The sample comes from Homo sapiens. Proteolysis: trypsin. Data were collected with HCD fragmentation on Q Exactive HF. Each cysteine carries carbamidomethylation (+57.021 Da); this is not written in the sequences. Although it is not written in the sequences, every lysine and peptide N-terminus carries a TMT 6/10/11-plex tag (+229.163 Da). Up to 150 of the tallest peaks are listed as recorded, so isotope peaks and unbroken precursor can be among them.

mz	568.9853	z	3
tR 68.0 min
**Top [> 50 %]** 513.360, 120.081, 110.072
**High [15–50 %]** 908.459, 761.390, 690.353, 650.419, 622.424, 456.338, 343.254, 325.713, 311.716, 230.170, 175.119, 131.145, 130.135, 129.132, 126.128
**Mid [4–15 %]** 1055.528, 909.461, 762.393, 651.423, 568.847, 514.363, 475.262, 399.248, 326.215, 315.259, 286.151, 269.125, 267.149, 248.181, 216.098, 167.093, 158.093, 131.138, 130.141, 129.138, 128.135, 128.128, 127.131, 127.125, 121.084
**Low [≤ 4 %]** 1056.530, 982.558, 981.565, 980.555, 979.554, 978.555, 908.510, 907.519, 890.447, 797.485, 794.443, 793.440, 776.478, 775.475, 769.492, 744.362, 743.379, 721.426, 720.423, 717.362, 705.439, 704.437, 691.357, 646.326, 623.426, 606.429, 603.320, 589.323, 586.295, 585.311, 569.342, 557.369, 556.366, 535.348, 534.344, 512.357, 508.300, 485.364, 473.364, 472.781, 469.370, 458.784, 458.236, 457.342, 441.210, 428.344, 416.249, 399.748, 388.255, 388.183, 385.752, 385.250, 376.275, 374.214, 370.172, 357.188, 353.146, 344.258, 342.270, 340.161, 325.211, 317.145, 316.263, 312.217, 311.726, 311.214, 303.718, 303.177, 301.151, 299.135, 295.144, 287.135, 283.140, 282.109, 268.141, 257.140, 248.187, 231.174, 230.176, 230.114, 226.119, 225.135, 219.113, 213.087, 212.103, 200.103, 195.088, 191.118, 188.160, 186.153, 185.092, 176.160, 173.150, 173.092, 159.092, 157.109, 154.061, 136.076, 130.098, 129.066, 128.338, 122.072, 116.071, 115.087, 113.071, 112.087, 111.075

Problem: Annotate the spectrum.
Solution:
m/z 110.07: H immonium
m/z 111.08: H immonium isotope
m/z 112.09: R-NH3 immonium
m/z 120.08: F immonium
m/z 121.08: F immonium isotope
m/z 126.13: reporter ion
m/z 127.13: reporter ion
m/z 127.13: reporter ion
m/z 128.13: reporter ion
m/z 128.14: reporter ion
m/z 129.13: reporter ion
m/z 129.14: reporter ion
m/z 130.14: reporter ion
m/z 130.14: reporter ion
m/z 131.14: reporter ion
m/z 131.15: reporter ion
m/z 157.11: y1-H2O
m/z 158.09: y1-NH3
m/z 167.09: int(GH-CO)
m/z 173.09: int(TA)
m/z 175.12: y1
m/z 191.12: int(FA-CO)
m/z 195.09: int(GH)
m/z 200.10: int(AQ)
m/z 212.10: int(QT-H2O)
m/z 216.10: int(SQ)
m/z 219.11: int(FA)
m/z 230.11: int(QT)
m/z 230.17: whole tag
m/z 231.17: whole tag isotope
m/z 267.15: int(FF-CO)
m/z 269.13: int(ASQ-H2O)
m/z 283.14: int(QTA-H2O)
m/z 286.15: y2-NH3
m/z 287.14: int(ASQ)
m/z 295.14: int(FF)
m/z 299.14: int(SQT-H2O)
m/z 301.15: int(QTA)
m/z 303.18: y2
m/z 315.26: a1
m/z 316.26: a1 isotope
m/z 317.15: int(SQT)
m/z 325.71: b4 2+
m/z 326.22: b4 2+ isotope
m/z 343.25: b1
m/z 344.26: b1 isotope
m/z 357.19: y3-NH3
m/z 374.21: y3
m/z 388.18: int(ASQT)
m/z 399.25: b5 2+
m/z 399.75: b5 2+ isotope
m/z 428.34: a2
m/z 456.34: b2
m/z 457.34: b2 isotope
m/z 458.24: y4-NH3
m/z 472.78: b6 2+
m/z 475.26: y4
m/z 485.36: a3
m/z 508.30: b7 2+
m/z 513.36: b3
m/z 514.36: b3 isotope
m/z 585.31: y5-H2O
m/z 586.30: y5-NH3
m/z 603.32: y5
m/z 622.42: a4
m/z 623.43: a4 isotope
m/z 650.42: b4
m/z 651.42: b4 isotope
m/z 690.35: y6
m/z 691.36: y6 isotope
m/z 743.38: y7-H2O
m/z 744.36: y7-NH3
m/z 761.39: y7
m/z 762.39: y7 isotope
m/z 769.49: a5
m/z 797.49: b5
m/z 890.45: y8-H2O
m/z 908.46: y8
m/z 909.46: y8 isotope
m/z 1055.53: y9
m/z 1056.53: y9 isotope

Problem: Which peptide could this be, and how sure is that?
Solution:
  IIGHFFASQTAQR | very strong, 99%